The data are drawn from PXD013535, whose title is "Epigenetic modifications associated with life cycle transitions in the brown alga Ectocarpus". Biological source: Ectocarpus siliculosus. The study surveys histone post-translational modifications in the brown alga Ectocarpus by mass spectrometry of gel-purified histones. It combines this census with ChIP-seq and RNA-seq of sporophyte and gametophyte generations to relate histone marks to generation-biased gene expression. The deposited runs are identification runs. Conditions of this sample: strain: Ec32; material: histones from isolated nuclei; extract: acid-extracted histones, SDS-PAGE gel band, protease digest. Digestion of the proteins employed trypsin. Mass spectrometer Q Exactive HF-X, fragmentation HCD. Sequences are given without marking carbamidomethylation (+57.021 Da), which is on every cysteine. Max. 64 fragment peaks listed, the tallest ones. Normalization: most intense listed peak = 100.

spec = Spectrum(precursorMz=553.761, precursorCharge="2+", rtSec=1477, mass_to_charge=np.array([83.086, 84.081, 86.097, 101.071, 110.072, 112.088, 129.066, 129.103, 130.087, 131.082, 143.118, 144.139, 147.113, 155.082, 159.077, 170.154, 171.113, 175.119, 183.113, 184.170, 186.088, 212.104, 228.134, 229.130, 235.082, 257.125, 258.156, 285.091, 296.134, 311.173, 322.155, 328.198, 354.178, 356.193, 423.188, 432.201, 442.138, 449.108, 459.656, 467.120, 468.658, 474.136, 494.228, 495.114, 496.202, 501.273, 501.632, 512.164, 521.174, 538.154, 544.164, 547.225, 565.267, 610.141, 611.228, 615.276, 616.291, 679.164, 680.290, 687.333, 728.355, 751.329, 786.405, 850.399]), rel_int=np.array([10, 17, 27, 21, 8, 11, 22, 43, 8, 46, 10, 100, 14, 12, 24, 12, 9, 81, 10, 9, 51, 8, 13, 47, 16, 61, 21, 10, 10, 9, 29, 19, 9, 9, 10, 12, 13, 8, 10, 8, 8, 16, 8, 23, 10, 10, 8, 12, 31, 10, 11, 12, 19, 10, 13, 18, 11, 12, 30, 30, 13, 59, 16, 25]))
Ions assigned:
mz,ion
257.125,b4
751.329,y7
186.088,b3
229.130,a4
129.103,y1-H2O
687.333,y7-CH4SO
680.290,y6
850.399,y8
129.066,b2
101.071,a2
328.198,a5
565.267,y5
84.081,imm. K-NH3
786.405,y8-CH4SO
147.113,y1
228.134,internal GAV
616.291,y6-CH4SO
423.188,y3
356.193,b5
494.228,y4
130.087,y1-NH3
Leading candidate: GAGAVADAAM[Oxidation]EK
Confidence: confident, 99%
Modified residues: oxidation on M10 | Molecular formula: C44H75N13O18S | Monoisotopic mass: 1105.5074 Da | Explained intensity: 42% | Protein: PX domain-containing protein (Esi_0055_0104, D7G4B6) | Species: Ectocarpus siliculosus | Order not shown by the fragments: G1-A2, M10-E11